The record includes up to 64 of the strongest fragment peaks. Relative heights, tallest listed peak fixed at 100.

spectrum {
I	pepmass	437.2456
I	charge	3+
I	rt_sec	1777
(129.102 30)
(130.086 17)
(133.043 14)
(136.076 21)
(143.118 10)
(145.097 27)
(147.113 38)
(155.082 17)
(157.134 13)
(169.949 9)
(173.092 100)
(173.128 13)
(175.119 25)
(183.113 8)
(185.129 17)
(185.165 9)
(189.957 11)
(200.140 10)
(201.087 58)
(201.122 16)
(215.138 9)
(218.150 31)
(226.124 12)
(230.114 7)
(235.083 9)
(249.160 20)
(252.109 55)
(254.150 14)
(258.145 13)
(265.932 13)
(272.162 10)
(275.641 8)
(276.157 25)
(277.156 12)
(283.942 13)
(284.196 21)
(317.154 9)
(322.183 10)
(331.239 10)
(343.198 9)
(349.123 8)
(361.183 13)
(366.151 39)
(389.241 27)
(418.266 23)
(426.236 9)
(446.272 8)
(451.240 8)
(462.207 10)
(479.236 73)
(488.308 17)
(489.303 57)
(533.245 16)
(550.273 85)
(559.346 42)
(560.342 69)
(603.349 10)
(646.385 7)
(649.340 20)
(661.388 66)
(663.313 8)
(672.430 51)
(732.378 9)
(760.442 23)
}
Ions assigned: 147.113 is y1 | 218.150 is y2 | 418.266 is y4 | 489.303 is y5 | 560.342 is y6 | 661.388 is y7 | 252.109 is b2 | 366.151 is b3 | 479.236 is b4 | 550.273 is b5 | 275.641 is b5^2+ | 649.340 is b6 | 129.102 is y1-H2O | 130.086 is y1-NH3 | 200.140 is y2-H2O | 201.122 is y2-NH3 | 272.162 is y6-NH3^2+ | 235.083 is b2-NH3 | 349.123 is b3-NH3 | 462.207 is b4-NH3 | 533.245 is b5-NH3 | 732.378 is b7-H2O | 451.240 is a4 | 145.097 is internal-TA-CO | 155.082 is internal-TA-H2O | 157.134 is internal-LA-CO | 173.092 is internal-TA | 185.129 is internal-LA | 230.114 is internal-AAS | 284.196 is internal-LAV | 343.198 is internal-AVTA
Top candidate: NHNLAVTAASLAK
Confidence: 0.99
Alternative assignments: none close
PTMs: none | Formula: C56H96N18O18 | Precursor mass error: -0.0 ppm | Intensity explained: 62% | Cleavages seen: 10 of 12 | Stretches of unproven order: N1-H2, S10-L11

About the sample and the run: Sample details: organism: Metallosphaera javensis and Candidatus Micrarchaeota ARM-1; material: whole cells; treatment: co-culture with symbiont ARM-1. Digested with trypsin. Instrument: Orbitrap Exploris 480, HCD.